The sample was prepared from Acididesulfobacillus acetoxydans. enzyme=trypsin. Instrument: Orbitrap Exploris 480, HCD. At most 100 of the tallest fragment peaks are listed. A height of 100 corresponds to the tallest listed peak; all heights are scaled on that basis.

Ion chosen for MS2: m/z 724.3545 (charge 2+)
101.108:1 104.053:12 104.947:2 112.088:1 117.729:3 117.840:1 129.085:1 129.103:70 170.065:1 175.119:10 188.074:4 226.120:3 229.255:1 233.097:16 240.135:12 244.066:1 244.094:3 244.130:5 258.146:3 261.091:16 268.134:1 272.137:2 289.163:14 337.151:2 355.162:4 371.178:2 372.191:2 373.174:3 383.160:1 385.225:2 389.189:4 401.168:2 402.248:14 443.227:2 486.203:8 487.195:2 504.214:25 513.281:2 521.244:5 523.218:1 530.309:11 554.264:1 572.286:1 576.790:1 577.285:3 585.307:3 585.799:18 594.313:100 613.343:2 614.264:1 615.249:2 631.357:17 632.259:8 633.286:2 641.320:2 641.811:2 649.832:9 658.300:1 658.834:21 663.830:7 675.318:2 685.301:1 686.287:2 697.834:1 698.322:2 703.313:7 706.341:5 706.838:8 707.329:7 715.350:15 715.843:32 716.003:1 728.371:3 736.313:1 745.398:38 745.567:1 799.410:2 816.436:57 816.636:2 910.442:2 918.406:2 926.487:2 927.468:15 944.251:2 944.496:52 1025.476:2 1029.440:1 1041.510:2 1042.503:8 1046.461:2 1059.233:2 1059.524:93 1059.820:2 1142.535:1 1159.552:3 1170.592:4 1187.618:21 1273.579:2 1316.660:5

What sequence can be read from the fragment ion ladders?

The precursor m/z of 724.3545 at charge 2+ translates to a neutral mass of 1446.694 Da.

y ladder as read from the C-terminus, with water plus a proton (19.018) as the base:
y1 175.119: +156.101 = R
y2 289.163: +114.044 = N
y3 402.248: +113.085 = L/I
y4 530.309: +128.061 = Q
y5 631.357: +101.048 = T
y6 745.398: +114.041 = N
y7 816.436: +71.038 = A
y8 944.496: +128.060 = Q
y9 1059.524: +115.028 = D
y10 1187.618: +128.094 = K
y11 1316.660: +129.042 = E
Difference between MH+ and the last y ion: 131.04 = M

The b series is read from the N-terminus and starts from a proton (1.007):
b2 261.091: +260.084 = possibly E + M
b3 389.189: +128.098 = K
b4 504.214: +115.025 = D
b6 703.313: +199.099 = possibly A + Q
b8 918.406: +215.093 = possibly N + T, or Q + S
b9 1046.461: +128.055 = Q
b10 1159.552: +113.091 = L/I
b11 1273.579: +114.027 = N
Gap from the last b ion to MH+ - H2O: 156.11 = R

MEKDQANTQLNR is the matched peptide, and its calculated mass is 1446.689 Da. These steps cannot tell L from I.

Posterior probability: 0.99
Annotation: {"y1 +R": 175.119, "y2 +N": 289.163, "y3 +L": 402.248, "y4 +Q": 530.309, "y5 +T": 631.357, "y6 +N": 745.398, "y7 +A": 816.436, "y8 +Q": 944.496, "y9 +D": 1059.524, "y10 +K": 1187.618, "y10++": 594.313, "y11 +E": 1316.660, "y11++": 658.834, "b2 +ME": 261.091, "b3 +K": 389.189, "b4 +D": 504.214, "b6 +QA": 703.313, "b8 +NT": 918.406, "b9 +Q": 1046.461, "b10 +L": 1159.552, "b11 +N": 1273.579, "y2-NH3": 272.137, "y3-NH3": 385.225, "y4-NH3": 513.281, "y5-H2O": 613.343, "y6-NH3": 728.371, "y7-NH3": 799.410, "y8-H2O": 926.487, "y8-NH3": 927.468, "y9-H2O": 1041.510, "y9-NH3": 1042.503, "y10-NH3": 1170.592, "y10-H2O++": 585.307, "y10-NH3++": 585.799, "y11-H2O++": 649.832, "b3-H2O": 371.178, "b4-H2O": 486.203, "b5-H2O": 614.264, "b5-NH3": 615.249, "b6-H2O": 685.301, "b6-NH3": 686.287, "b9-NH3": 1029.440, "a2": 233.097, "a6": 675.318, "precursor-H2O++": 715.350, "precursor-NH3++": 715.843, "int. EK-H2O": 240.135, "int. DQ": 244.094, "int. KD": 244.130, "int. EK": 258.146, "int. EKD-H2O": 355.162, "int. KDQ": 372.191, "int. EKD": 373.174, "int. KDQA": 443.227, "imm. K": 101.108, "imm. M": 104.053, "imm. R-NH3": 112.088}